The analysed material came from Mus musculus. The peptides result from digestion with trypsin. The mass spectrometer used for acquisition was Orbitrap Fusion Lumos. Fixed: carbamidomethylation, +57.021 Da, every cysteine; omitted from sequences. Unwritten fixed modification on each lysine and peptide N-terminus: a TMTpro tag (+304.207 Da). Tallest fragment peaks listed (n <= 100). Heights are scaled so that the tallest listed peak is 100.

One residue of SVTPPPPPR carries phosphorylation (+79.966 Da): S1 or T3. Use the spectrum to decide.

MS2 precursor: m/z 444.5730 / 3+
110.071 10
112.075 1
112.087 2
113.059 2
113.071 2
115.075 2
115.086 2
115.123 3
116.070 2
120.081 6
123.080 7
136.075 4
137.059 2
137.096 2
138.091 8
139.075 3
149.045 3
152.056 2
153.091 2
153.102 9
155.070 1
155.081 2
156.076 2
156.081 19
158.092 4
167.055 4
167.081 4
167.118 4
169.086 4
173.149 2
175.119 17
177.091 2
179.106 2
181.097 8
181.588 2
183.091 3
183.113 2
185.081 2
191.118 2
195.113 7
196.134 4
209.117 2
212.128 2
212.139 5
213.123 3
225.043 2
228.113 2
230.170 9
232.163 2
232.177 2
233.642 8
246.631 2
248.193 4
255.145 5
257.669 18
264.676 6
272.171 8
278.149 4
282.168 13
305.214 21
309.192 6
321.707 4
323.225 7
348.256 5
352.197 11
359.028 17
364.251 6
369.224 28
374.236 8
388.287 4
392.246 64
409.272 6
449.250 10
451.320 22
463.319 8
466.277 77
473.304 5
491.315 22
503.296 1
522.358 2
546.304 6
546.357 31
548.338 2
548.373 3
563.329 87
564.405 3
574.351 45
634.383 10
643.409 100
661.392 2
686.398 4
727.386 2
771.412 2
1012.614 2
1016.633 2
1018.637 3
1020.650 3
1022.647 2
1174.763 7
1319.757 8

Ion evidence (b1 at 392.246 and b2 at 491.315) fits T3, not S1. T3 is the site: SVT(ph)PPPPPR.

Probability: 99%
Assignments:
112.087  imm R-NH3
158.092  y1-NH3
167.118  internal-PP-CO
175.119  y1
195.113  internal-PP
233.642  y4^2
255.145  y2-NH3
272.171  y2
282.168  y5^2
305.214  whole tag
352.197  y3-NH3
364.251  a1
369.224  y3
392.246  b1
449.250  y4-NH3
463.319  a2
466.277  y4
473.304  b2-H2O
491.315  b2
546.304  y5-NH3
563.329  y5
574.351  b3-H3PO4